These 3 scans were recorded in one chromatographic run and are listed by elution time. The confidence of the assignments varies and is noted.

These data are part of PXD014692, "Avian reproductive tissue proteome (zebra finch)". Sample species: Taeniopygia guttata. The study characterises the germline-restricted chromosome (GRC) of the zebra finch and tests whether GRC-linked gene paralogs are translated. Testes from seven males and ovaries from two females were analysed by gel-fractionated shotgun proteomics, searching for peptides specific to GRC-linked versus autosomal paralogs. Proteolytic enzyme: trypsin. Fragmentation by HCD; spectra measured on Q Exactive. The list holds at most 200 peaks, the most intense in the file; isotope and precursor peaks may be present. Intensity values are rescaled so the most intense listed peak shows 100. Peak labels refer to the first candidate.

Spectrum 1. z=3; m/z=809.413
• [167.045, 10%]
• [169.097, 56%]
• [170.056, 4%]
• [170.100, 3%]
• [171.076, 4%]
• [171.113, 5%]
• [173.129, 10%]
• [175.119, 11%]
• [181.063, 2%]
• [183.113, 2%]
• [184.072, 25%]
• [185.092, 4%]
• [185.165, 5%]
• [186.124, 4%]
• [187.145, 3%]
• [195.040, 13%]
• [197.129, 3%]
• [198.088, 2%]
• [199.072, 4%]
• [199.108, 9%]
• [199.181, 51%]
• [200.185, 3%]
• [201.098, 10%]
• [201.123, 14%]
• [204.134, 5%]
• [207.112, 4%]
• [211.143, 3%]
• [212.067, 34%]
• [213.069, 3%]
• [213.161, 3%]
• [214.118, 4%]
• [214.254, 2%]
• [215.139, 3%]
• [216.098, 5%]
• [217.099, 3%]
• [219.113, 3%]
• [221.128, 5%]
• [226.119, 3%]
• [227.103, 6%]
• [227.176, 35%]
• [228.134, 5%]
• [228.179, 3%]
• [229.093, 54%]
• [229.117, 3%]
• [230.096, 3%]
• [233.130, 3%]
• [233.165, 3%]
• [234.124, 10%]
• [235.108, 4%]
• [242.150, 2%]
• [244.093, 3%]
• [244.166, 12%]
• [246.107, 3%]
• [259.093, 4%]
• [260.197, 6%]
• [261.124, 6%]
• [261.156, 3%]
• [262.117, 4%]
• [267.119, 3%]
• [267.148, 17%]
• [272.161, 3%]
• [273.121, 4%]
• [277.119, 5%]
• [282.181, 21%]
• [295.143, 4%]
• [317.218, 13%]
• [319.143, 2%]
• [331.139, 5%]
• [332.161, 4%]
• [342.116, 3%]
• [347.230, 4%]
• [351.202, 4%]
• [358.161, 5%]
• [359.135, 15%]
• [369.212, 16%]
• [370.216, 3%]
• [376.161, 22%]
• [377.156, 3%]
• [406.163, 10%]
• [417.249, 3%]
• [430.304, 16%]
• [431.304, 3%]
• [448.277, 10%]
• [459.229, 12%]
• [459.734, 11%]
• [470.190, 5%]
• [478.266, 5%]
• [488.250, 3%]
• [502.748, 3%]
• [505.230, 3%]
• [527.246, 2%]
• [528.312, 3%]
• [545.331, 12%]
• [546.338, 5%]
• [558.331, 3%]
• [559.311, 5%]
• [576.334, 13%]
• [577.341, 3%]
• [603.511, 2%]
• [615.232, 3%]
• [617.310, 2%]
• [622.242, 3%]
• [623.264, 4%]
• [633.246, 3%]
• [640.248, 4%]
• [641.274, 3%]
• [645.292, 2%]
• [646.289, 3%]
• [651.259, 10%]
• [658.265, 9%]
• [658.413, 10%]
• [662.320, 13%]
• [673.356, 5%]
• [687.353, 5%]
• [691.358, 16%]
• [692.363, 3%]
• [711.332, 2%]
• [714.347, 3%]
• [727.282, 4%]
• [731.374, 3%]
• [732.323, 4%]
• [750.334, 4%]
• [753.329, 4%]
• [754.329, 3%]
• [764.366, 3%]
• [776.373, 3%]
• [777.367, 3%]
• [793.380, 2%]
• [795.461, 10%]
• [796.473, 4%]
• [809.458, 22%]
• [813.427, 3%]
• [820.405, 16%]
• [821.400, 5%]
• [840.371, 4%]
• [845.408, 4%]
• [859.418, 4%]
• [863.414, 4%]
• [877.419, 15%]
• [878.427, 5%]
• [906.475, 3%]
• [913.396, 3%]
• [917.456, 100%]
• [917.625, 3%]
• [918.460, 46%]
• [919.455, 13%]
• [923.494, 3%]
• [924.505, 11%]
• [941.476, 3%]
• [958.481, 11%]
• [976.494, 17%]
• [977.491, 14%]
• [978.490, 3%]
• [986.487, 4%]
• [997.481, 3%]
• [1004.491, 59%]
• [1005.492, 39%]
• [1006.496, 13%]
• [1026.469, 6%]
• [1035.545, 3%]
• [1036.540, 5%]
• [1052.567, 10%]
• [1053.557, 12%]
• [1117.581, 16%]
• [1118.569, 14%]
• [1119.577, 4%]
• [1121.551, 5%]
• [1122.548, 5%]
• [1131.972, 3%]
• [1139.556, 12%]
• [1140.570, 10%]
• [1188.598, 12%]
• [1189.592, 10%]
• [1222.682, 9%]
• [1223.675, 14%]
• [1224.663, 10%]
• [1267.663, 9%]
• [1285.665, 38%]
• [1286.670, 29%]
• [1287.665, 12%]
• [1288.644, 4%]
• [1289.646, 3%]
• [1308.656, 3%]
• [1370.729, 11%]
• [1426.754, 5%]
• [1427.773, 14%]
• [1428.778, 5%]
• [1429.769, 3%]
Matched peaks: y2+ +IK at 260.197, y3+ +S at 347.230, y4+ +T at 448.277, y5+ +Q at 576.334, y6+ +D at 691.358, y7+ +E at 820.405, y8+ +P at 917.456, y8++ at 459.229, y9+ +S at 1004.491, y9++ at 502.748, y10+ +L at 1117.581, y11+ +A at 1188.598, y12+ +P at 1285.665, b2+ +LL at 227.176, b8+ at 877.419, b9+ +V at 976.494, b10+ +Y at 1139.556, y5-H2O+ at 558.331, y5-NH3+ at 559.311, y6-H2O+ at 673.356, y9-H2O+ at 986.487, y12-H2O+ at 1267.663, b8-H2O+ at 859.418, b9-H2O+ at 958.481, b10-H2O+ at 1121.551, a2+ at 199.181, internal SSA at 246.107, internal ALS at 272.161, internal PAL at 282.181, internal YPA at 332.161, internal EEV at 358.161, internal PALS at 369.212, internal FEE at 406.163, internal PEDQ at 470.190, internal FEEV at 505.230, internal PEDQTS at 658.265, a2+ isotope at 200.185, b2+ isotope at 228.179, internal PALS isotope at 370.216, y8++ isotope at 459.734, y5+ isotope at 577.341, y6+ isotope at 692.363, b8+ isotope at 878.427, y8+ isotope at 918.460, b9+ isotope at 977.491, b9+ 2nd isotope at 978.490, y9+ isotope at 1005.492, y9+ 2nd isotope at 1006.496, b10-H2O+ isotope at 1122.548, y11+ isotope at 1189.592, y12+ isotope at 1286.670, y12+ 2nd isotope at 1287.665
Candidate sequences:
1. LLSSAFEEVYPALSPEDQTSIK isolated at M+2 (confidence 99%)
Chemical formula: C109H170N24O38; Calculated monoisotopic mass: 2423.2108 Da; Cleavages seen: 14 of 21; Protein: Importin-5 (IPO5, A0A674GMR7); Observed mass: 2425.217 Da (M+2 peak); Order not shown by the fragments: S3-E8, I21-K22

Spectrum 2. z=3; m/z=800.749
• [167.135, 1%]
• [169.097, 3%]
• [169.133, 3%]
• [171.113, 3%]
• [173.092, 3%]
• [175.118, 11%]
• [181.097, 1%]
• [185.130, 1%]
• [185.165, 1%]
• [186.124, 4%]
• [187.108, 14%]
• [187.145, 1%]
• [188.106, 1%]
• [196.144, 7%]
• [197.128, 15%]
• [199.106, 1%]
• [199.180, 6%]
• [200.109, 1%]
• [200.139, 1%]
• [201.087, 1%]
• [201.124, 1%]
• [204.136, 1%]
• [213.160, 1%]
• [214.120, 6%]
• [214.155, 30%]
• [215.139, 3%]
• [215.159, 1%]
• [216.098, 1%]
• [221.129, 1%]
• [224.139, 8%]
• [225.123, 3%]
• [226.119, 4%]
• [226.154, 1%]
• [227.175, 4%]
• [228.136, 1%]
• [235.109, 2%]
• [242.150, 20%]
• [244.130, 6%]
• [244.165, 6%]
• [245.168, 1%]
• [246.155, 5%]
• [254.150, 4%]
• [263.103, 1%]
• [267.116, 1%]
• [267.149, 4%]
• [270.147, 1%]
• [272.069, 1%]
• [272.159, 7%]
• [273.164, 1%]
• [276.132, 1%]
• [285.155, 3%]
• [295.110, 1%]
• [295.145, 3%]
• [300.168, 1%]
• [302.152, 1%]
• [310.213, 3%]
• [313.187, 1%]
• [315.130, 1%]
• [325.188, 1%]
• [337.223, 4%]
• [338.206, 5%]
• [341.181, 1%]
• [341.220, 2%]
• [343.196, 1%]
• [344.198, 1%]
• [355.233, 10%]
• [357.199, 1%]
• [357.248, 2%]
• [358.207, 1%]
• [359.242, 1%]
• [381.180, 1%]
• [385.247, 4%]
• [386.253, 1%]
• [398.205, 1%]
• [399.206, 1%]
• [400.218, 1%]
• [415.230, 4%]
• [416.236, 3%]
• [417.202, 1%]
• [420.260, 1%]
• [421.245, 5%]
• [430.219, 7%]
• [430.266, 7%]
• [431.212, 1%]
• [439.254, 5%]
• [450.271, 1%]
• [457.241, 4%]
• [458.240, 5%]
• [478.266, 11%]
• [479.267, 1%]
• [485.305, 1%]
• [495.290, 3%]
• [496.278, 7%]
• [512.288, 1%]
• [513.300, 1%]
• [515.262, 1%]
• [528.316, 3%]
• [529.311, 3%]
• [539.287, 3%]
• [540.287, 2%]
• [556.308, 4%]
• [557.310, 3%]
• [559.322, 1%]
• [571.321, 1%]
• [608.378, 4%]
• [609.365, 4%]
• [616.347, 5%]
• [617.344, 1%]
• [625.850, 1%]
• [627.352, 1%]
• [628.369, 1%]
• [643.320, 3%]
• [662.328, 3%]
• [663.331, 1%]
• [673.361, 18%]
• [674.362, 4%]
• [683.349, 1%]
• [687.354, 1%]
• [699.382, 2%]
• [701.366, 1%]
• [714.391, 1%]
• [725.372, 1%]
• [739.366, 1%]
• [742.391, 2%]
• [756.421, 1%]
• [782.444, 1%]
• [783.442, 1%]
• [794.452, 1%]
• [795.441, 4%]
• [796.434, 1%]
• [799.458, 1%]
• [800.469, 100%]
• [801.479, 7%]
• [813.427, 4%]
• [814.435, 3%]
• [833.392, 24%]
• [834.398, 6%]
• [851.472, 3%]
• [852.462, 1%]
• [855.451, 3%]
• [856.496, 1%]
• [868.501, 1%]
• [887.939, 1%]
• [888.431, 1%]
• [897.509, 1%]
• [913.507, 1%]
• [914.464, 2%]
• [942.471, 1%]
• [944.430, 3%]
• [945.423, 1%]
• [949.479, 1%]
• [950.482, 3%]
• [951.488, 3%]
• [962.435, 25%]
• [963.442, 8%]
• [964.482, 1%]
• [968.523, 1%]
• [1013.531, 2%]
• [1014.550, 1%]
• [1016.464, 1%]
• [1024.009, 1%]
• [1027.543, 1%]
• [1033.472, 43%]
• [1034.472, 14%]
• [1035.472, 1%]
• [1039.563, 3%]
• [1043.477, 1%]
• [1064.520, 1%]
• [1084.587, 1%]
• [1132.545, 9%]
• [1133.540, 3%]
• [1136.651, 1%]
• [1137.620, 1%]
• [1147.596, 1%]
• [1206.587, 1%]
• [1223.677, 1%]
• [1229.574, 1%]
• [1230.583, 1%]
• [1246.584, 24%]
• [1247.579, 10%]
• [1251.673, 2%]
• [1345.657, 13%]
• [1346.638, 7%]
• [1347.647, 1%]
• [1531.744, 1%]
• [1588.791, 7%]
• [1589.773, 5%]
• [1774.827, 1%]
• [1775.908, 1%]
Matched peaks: y1+ +R at 175.118, y2+ +A at 246.155, y3+ +L at 359.242, y5+ +EA at 559.322, y6+ +G at 616.347, y7+ +G at 673.361, y8+ +C(cam) at 833.392, y8++ at 417.202, y9+ +E at 962.435, y10+ +A at 1033.472, y11+ +V at 1132.545, y12+ +N at 1246.584, y13+ +V at 1345.657, y14+ +K(cm) at 1531.744, y16++ +WG at 887.939, b2+ +QL at 242.150, b3+ +I at 355.233, b5+ +TG at 513.300, y9-H2O+ at 944.430, b2-H2O+ at 224.139, b2-NH3+ at 225.123, b3-H2O+ at 337.223, b3-NH3+ at 338.206, b4-NH3+ at 439.254, b5-H2O+ at 495.290, b5-NH3+ at 496.278, b6-H2O+ at 608.378, b6-NH3+ at 609.365, b7-H2O+ at 794.452, b7-NH3+ at 795.441, b8-H2O+ at 851.472, b8-NH3+ at 852.462, b10-H2O+ at 1136.651, b10-NH3+ at 1137.620, b11-NH3+ at 1251.673, b11-H2O++ at 625.850, a2+ at 214.155, a5+ at 485.305, internal GL at 171.113, internal AE-CO at 173.092, internal AL at 185.130, internal VN-CO at 186.124, internal IT-CO at 187.145, internal IT-H2O at 197.128, internal LI-CO at 199.180, internal AE at 201.087, internal VN at 214.120, internal IT at 215.139, internal LI at 227.175, internal GK(cm) at 244.130, internal ITG-H2O at 254.150, internal ITG at 272.159, internal NVA at 285.155, internal LW at 300.168, internal VNV at 313.187, internal GGEA at 315.130, internal GK(cm)V at 343.196, internal K(cm)VN at 400.218, internal GK(cm)VN at 457.241, internal TGLW at 458.240, a2+ isotope at 215.159, internal ITG isotope at 273.164, internal GK(cm)V isotope at 344.198, y7+ isotope at 674.362, y8+ isotope at 834.398, y9+ isotope at 963.442, y10+ isotope at 1034.472, y10+ 2nd isotope at 1035.472, y11+ isotope at 1133.540, y12+ isotope at 1247.579
Candidate sequences:
1. QLITGLWGK(cm)VNVAEC(cam)GGEALAR (confidence 75%)
Observed mass: 2399.225 Da

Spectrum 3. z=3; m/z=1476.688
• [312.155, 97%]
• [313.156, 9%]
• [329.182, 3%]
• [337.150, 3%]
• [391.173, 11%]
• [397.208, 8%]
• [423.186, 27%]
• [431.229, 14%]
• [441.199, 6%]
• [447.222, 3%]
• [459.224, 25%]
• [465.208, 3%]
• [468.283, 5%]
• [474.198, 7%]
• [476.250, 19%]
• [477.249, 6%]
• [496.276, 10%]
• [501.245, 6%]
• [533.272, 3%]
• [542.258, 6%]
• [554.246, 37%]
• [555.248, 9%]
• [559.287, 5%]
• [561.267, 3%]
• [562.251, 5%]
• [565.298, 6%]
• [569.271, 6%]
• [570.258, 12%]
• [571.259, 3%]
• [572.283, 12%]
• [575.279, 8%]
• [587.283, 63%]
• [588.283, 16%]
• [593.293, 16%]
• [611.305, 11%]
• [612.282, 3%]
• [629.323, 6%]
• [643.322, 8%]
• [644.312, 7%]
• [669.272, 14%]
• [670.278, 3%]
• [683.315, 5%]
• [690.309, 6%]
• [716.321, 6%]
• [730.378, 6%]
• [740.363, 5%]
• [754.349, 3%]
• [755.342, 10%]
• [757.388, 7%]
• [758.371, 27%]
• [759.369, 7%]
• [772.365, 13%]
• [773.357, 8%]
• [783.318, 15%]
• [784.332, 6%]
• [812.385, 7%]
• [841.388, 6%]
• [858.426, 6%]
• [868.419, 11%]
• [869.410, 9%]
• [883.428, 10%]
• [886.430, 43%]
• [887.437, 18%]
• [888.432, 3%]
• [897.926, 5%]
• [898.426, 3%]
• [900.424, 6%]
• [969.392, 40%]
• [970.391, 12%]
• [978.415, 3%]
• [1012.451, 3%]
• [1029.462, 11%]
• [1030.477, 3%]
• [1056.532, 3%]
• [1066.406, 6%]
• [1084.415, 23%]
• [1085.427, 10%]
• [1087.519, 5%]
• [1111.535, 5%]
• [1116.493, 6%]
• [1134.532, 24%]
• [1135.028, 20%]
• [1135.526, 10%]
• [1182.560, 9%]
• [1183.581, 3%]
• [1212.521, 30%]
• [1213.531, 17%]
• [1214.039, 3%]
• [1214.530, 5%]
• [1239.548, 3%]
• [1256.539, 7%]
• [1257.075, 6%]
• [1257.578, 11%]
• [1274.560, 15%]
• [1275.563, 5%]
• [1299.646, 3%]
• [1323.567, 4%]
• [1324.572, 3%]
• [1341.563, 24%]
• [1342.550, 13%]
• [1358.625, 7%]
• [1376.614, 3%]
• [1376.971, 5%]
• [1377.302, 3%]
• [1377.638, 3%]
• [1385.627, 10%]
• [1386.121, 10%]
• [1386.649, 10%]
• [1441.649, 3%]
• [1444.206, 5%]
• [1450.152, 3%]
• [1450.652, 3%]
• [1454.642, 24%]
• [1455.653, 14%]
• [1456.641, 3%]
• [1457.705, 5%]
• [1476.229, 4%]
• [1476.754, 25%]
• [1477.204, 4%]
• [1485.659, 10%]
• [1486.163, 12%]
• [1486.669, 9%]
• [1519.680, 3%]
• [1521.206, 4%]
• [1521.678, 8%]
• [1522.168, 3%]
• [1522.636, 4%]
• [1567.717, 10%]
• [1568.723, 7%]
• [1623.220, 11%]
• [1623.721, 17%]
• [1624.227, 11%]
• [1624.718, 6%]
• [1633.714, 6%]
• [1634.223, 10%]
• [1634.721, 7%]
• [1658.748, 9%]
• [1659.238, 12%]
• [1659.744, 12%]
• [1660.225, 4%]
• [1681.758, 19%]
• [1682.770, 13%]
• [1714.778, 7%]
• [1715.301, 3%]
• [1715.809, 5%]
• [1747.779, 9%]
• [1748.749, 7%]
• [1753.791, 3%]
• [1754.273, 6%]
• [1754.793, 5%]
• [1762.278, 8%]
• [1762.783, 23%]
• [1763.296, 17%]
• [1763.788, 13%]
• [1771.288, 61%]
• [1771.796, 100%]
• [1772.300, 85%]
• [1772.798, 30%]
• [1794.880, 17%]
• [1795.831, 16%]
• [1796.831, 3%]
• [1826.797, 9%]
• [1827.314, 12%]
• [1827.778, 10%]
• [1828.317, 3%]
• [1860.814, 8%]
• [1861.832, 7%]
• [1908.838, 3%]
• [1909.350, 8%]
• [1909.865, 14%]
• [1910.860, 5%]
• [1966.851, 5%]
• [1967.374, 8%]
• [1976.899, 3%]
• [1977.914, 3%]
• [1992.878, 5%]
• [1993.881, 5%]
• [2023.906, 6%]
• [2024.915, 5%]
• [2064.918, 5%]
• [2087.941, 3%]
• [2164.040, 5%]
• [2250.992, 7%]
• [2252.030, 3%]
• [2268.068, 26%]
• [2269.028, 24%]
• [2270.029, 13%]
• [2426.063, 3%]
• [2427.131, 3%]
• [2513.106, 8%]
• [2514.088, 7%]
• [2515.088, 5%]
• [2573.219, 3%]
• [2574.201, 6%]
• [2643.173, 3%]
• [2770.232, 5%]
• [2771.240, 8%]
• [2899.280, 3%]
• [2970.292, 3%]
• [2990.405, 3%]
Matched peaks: y4+ at 554.246, y5+ +D at 669.272, y6+ +N at 783.318, y7+ +W at 969.392, y8+ +D at 1084.415, y9+ +K at 1212.521, y10+ +E at 1341.563, y11+ +L at 1454.642, y12+ +L at 1567.717, y13+ +N at 1681.758, y13++ at 841.388, y14+ +I at 1794.880, y14++ at 897.926, y16+ +ND at 2023.906, y16++ at 1012.451, y18+ +PF at 2268.068, y18++ at 1134.532, y20+ +GT at 2426.063, y21+ +S at 2513.106, y21++ at 1257.075, y24+ +GAE at 2770.232, y24++ at 1385.627, y25+ +E at 2899.280, y25++ at 1450.152, y26+ +A at 2970.292, y26++ at 1485.659, y27++ +A at 1521.206, y29++ +GF at 1623.220, y30++ +A at 1658.748, y32++ +PQ at 1771.288, y34++ +FQ at 1908.838, b4+ at 397.208, b5+ +V at 496.276, b6+ +D at 611.305, b7+ +F at 758.371, b8+ +Q at 886.430, b10+ +PQ at 1111.535, b11+ +A at 1182.560, b13+ +GF at 1386.649, b14+ +A at 1457.705, b17+ +AEG at 1714.778, y8-H2O+ at 1066.406, y10-H2O+ at 1323.567, y18-NH3+ at 2250.992, y24-H2O++ at 1376.614, y25-NH3++ at 1441.649, y32-H2O++ at 1762.278, y32-NH3++ at 1762.783, y33-NH3++ at 1826.797, b6-H2O+ at 593.293, b7-H2O+ at 740.363, b8-H2O+ at 868.419, b8-NH3+ at 869.410, a5+ at 468.283, a7+ at 730.378, internal PVD at 312.155, internal EPVD at 441.199, internal PVDF at 459.224, internal PFND at 474.198, internal FQPQ at 501.245, internal PQAGFA at 572.283, internal PVDFQ at 587.283, internal PVD isotope at 313.156, y4+ isotope at 555.248, internal PVDFQ isotope at 588.283, y5+ isotope at 670.278, b7+ isotope at 759.369, b8+ isotope at 887.437, y14++ isotope at 898.426, y7+ isotope at 970.391, y8+ isotope at 1085.427, y18++ isotope at 1135.028, y18++ 2nd isotope at 1135.526, y9+ isotope at 1213.531, y9+ 2nd isotope at 1214.530, y21++ isotope at 1257.578, y10-H2O+ isotope at 1324.572, y24++ isotope at 1386.121, y25++ isotope at 1450.652, y11+ isotope at 1455.653, y26++ isotope at 1486.163, y26++ 2nd isotope at 1486.669, y12+ isotope at 1568.723, y29++ isotope at 1623.721, y29++ 2nd isotope at 1624.227, y29++ 3rd isotope at 1624.718, y30++ isotope at 1659.238, y30++ 2nd isotope at 1659.744, y13+ isotope at 1682.770, y32-NH3++ isotope at 1763.296, y32-NH3++ 2nd isotope at 1763.788, y32++ isotope at 1771.796, y32++ 2nd isotope at 1772.300, y32++ 3rd isotope at 1772.798, y33-NH3++ isotope at 1827.314, y34++ isotope at 1909.350, y34++ 2nd isotope at 1909.865, y16+ isotope at 2024.915, y24+ isotope at 2771.240
Candidate sequences:
1. GLEPVDFQPQAGFAAEGAESGTPFNDINLLEKDWNDYDEK isolated at M+1 (confidence 99%)
Chemical formula: C197H284N48O69; Calculated monoisotopic mass: 4426.0190 Da; Cleavages seen: 27 of 39; Protein: CXXC motif containing zinc binding protein (CZIB, B5G1B4); Observed mass: 4427.042 Da (M+1 peak); Order not shown by the fragments: G1-P4, P9-Q10, G12-F13, A18-E19, G21-T22, P23-F24, N25-D26, Y37-K40